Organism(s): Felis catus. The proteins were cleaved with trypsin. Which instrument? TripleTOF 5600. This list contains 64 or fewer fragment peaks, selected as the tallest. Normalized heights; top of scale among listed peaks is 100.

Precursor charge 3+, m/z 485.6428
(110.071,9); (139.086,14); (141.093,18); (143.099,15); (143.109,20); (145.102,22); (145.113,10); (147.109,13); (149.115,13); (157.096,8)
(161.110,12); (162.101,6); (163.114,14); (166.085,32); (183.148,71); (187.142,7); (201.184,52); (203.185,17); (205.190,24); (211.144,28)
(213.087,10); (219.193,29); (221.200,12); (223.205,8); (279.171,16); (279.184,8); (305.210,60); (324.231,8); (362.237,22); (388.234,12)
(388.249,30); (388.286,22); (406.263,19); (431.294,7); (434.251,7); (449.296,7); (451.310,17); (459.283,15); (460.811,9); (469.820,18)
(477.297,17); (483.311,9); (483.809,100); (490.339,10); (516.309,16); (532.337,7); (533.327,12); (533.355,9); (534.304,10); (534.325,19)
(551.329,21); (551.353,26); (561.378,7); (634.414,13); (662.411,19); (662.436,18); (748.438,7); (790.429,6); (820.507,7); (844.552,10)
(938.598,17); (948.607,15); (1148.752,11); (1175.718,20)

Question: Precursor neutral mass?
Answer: 1453.907 Da, calculated as (m/z − 1.00728) × 3.

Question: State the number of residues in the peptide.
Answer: Peptide length = 8 residues.

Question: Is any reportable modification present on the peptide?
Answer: Yes, the following: an iTRAQ 8-plex tag on the N-terminus and an iTRAQ 8-plex tag on K4.

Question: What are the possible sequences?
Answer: {"(itraq8)-TAGK(itraq8)PILF": "secure, 99%"}

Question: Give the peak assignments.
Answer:
166.085,y1
279.171,y2
406.263,b1
477.297,b2
534.325,b3
483.809,b4(2+)
532.337,b5(2+)
459.283,b2-18
516.309,b3-18
948.607,b4-18
449.296,a2
305.210,whole tag

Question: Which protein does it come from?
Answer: Ceramide transfer protein (CERT1, A0ABI7ZZU9), residues 722 to 729.

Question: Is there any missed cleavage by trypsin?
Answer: No missed sites.

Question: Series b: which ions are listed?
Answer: b1, b2, b3, b4 and b5.